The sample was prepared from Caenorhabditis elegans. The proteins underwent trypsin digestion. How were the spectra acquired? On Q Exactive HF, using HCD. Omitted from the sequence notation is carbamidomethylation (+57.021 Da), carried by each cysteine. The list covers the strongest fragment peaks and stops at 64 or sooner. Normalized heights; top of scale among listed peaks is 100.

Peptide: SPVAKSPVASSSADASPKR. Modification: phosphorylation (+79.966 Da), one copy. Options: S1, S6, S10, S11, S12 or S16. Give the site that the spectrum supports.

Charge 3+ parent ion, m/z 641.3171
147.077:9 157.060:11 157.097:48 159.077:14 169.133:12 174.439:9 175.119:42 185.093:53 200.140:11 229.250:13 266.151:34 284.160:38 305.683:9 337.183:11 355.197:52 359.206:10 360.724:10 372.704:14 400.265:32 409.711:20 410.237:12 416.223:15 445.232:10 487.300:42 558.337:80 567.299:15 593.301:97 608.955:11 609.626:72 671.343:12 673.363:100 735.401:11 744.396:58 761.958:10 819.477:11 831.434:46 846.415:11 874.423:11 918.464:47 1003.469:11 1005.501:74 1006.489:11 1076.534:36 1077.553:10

There is a fit between b8 at 846.415, y10 at 1005.501 and y11 at 1076.534 and S6, and none between b8 at 846.415, y10 at 1005.501 and y11 at 1076.534 and S10. ion(s): b2 at 185.093, b3 at 284.160 and b4 at 355.197 | fits: S6 | does not fit: S1. What is seen for y9 at 918.464, y10 at 1005.501 and y11 at 1076.534 fits S6 and does not fit S11. The modification sits at S6, so the peptide is SPVAKS(ph)PVASSSADASPKR.

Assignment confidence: 99%
Interpreted peaks:
157.097 → a2
159.077 → internal AS
175.119 → y1
185.093 → b2
200.140 → internal AK
266.151 → b3-H2O
284.160 → b3
337.183 → y6 2+
355.197 → b4
372.704 → y7 2+
400.265 → y3
410.237 → b9-H3PO4 2+
416.223 → y8 2+
487.300 → y4
558.337 → y5
671.343 → y14-H3PO4 2+
673.363 → y6
735.401 → y15-H3PO4 2+
744.396 → y7
819.477 → b9-H3PO4
831.434 → y8
846.415 → b8
874.423 → b18 2+
918.464 → y9
1005.501 → y10
1076.534 → y11